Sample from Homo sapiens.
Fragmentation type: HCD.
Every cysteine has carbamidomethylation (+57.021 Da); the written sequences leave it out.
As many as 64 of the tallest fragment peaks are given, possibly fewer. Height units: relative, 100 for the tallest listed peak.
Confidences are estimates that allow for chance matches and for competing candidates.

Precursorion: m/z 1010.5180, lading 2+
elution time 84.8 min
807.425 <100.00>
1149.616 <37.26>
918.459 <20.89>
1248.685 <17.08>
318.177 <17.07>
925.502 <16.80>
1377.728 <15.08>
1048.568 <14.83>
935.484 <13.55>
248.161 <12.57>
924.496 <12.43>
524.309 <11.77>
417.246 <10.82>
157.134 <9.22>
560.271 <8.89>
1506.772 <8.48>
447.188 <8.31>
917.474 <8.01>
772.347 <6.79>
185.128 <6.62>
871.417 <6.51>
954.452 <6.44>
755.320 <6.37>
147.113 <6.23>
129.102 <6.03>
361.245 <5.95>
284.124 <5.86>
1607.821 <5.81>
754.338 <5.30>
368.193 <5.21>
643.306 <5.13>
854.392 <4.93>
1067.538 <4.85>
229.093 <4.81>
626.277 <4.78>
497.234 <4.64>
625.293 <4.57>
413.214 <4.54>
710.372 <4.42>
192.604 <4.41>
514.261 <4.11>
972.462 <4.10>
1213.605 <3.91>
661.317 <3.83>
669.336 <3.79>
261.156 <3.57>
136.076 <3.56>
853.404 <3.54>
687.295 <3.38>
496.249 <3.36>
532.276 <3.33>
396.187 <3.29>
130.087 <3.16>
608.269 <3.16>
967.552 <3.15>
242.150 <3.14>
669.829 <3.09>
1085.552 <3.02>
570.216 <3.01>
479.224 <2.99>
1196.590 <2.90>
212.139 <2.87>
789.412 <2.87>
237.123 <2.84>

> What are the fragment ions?
ion	m/z
y1-H2O	129.102
y1-NH3	130.087
imm. Y	136.076
y1	147.113
a2	157.134
b2	185.128
internal-GGN	229.093
b3	242.150
y2	248.161
internal-PGE	284.124
y3	361.245
b5-NH3	396.187
b5	413.214
internal-PGEY	447.188
b6-H2O	496.249
b6-NH3	497.234
b6	514.261
y4	524.309
internal-PGEYI	560.271
b7-H2O	625.293
b7-NH3	626.277
b7	643.306
internal-PGEYIT	661.317
y6	710.372
b8-H2O	754.338
b8-NH3	755.320
b8	772.347
y7-H2O	789.412
y7	807.425
b9-H2O	853.404
b9-NH3	854.392
b9	871.417
y8-H2O	917.474
y17++	918.459
y8	935.484
b10-H2O	954.452
b10	972.462
y9	1048.568
b11-H2O	1067.538
b11	1085.552
y10	1149.616
b12-NH3	1196.590
b12	1213.605
y11	1248.685
y12	1377.728
y13	1506.772
y14	1607.821

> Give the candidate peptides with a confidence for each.
ALGGNTQ[+0.9840]EVTLQPGEYITK
Estimated confidence: 0.99